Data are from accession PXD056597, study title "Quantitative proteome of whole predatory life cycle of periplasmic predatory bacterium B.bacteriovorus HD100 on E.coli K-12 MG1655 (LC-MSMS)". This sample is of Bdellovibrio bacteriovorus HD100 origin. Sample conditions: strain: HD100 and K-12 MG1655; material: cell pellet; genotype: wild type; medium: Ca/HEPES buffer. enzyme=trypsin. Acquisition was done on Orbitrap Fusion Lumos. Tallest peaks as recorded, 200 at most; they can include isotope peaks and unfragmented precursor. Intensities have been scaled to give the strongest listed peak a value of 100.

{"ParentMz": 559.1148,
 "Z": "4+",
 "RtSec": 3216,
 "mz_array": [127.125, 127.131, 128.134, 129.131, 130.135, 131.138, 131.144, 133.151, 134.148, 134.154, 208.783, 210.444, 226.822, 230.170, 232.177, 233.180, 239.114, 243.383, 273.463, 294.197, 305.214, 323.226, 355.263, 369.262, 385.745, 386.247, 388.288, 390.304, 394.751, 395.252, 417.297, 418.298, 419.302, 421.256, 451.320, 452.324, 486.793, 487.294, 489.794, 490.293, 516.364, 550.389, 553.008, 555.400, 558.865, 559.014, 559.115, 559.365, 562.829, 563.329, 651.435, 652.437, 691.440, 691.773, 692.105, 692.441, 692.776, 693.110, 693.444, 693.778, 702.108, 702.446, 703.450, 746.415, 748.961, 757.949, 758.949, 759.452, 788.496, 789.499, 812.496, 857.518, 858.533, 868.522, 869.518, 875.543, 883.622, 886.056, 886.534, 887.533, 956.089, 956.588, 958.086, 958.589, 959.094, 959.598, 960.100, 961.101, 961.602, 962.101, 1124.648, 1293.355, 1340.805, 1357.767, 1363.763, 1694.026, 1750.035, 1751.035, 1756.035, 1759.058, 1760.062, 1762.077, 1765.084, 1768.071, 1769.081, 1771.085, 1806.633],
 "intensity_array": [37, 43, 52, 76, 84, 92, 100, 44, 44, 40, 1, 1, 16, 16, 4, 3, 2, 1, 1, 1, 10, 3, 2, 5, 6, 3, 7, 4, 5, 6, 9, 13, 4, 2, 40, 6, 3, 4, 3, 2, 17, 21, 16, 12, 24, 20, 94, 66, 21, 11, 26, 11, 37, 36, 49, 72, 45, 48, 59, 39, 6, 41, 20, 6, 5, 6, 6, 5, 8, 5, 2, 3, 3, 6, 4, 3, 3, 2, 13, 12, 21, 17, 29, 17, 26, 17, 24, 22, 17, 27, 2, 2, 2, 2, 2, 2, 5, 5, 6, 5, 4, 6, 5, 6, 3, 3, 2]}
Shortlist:
  [TMTpro]-K[TMTpro]GNTDLLK[TMTpro]K[TMTpro] [strong, 90%]
Modifications: a TMTpro tag on the N-terminus, a TMTpro tag on K1, a TMTpro tag on K8 and a TMTpro tag on K9
Calculated monoisotopic mass: 2232.4312 Da
Intensity explained: 45%
Bonds covered: 4 of 8
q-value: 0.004
Protein's organism: Bdellovibrio bacteriovorus
Peak labels: 127.13 (reporter ion) | 127.13 (reporter ion) | 128.13 (reporter ion) | 129.13 (reporter ion) | 130.14 (reporter ion) | 131.14 (reporter ion) | 131.14 (reporter ion) | 133.15 (reporter ion) | 134.15 (reporter ion) | 134.15 (reporter ion) | 305.21 (tag ion) | 369.26 (b1^2) | 451.32 (y1) | 452.32 (y1 isotope) | 555.40 (y4^2) | 559.12 (precursor^4) | 559.37 (precursor^4 isotope) | 562.83 (b5^2) | 563.33 (b5^2 isotope) | 748.96 (y8^2) | 883.62 (y2) | 1124.65 (b5)
Probable second peptide in the scan: [TMTpro]-ILGNPSHTVK[TMTpro], 3+, precursor 558.68. Ions: 550.39 (y2) | 651.44 (y3) | 702.45 (b4) | 788.50 (y4) | 886.53 (b6)